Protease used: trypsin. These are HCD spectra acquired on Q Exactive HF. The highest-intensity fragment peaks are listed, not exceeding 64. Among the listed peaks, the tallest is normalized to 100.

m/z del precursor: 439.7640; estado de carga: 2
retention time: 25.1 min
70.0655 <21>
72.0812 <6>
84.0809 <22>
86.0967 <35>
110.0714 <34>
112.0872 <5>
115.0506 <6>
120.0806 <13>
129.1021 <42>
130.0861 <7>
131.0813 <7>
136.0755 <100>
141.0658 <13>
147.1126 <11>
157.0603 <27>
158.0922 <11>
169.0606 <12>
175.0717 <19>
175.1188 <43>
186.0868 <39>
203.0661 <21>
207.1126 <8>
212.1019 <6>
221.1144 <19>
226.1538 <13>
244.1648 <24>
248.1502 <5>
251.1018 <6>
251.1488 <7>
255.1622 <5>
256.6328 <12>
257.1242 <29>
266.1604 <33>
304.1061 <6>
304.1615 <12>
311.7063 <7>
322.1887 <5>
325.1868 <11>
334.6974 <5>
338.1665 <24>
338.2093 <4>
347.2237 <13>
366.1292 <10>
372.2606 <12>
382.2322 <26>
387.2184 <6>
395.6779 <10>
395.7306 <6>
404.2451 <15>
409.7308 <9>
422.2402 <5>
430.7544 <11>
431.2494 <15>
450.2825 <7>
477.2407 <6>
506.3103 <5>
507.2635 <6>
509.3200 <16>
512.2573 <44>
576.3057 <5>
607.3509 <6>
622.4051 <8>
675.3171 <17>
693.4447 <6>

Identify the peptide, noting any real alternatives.
ANALHKPK [near certain]

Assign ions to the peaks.
imm(P) 70.0655
imm(K-NH3) 84.0809
imm(L/I) 86.0967
imm(H) 110.0714
y1-H2O 129.1021
y1-NH3 130.0861
y1 147.1126
a2 158.0922
b2-NH3 169.0606
b2 186.0868
y2-H2O 226.1538
y2 244.1648
y4²⁺ 255.1622
b3 257.1242
y5²⁺ 311.7063
internal ALH 322.1887
y6²⁺ 347.2237
y3 372.2606
y7-NH3²⁺ 395.7306
y7²⁺ 404.2451
prec-H2O²⁺ 430.7544
prec-NH3²⁺ 431.2494
internal ALHK 450.2825
b5 507.2635
y4 509.3200
y5 622.4051
y6 693.4447